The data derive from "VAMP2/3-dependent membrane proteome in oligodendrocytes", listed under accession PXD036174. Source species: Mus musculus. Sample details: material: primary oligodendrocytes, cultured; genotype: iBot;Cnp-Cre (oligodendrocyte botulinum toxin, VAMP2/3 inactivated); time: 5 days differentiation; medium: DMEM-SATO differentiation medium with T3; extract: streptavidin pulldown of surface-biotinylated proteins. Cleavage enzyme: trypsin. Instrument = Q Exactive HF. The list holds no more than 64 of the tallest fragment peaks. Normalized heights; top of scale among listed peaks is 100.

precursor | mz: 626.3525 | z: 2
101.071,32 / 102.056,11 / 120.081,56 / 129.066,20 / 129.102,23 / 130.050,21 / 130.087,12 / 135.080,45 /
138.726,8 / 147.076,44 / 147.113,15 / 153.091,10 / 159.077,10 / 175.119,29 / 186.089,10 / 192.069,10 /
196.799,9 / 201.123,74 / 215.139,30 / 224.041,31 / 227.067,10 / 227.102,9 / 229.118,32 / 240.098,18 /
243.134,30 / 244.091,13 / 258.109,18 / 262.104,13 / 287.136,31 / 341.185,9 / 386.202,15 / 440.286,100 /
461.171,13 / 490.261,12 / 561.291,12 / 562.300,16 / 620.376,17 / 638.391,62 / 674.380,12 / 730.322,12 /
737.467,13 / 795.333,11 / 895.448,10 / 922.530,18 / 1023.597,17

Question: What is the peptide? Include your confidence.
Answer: DLTGQVPTPPVK, 0.99

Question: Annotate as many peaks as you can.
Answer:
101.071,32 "imm(Q)" / 102.056,11 "n/a" / 120.081,56 "n/a" / 129.066,20 "n/a" / 129.102,23 "y1-H2O+" / 130.050,21 "n/a" / 130.087,12 "y1-NH3+" / 135.080,45 "n/a" /
138.726,8 "n/a" / 147.076,44 "n/a" / 147.113,15 "y1+" / 153.091,10 "n/a" / 159.077,10 "n/a" / 175.119,29 "n/a" / 186.089,10 "n/a" / 192.069,10 "n/a" /
196.799,9 "n/a" / 201.123,74 "a2+" / 215.139,30 "n/a" / 224.041,31 "n/a" / 227.067,10 "n/a" / 227.102,9 "n/a" / 229.118,32 "b2+" / 240.098,18 "n/a" /
243.134,30 "n/a" / 244.091,13 "n/a" / 258.109,18 "n/a" / 262.104,13 "n/a" / 287.136,31 "internal-TGQ" / 341.185,9 "n/a" / 386.202,15 "internal-TGQV" / 440.286,100 "y4+" /
461.171,13 "n/a" / 490.261,12 "n/a" / 561.291,12 "n/a" / 562.300,16 "n/a" / 620.376,17 "y6-H2O+" / 638.391,62 "y6+" / 674.380,12 "n/a" / 730.322,12 "n/a" /
737.467,13 "y7+" / 795.333,11 "n/a" / 895.448,10 "n/a" / 922.530,18 "y9+" / 1023.597,17 "y10+"

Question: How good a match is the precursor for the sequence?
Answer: Using the theoretical m/z of 626.3508, one obtains an error of +2.7 ppm.

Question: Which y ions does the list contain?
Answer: y1, y4, y6, y7, y9 and y10.

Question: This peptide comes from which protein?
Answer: Microtubule-associated protein 1B (Map1b, P14873), residues 520 to 531.

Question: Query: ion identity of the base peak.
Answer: That peak, m/z 440.286, is y4+: the last 4 residues (PPVK), charge 1+.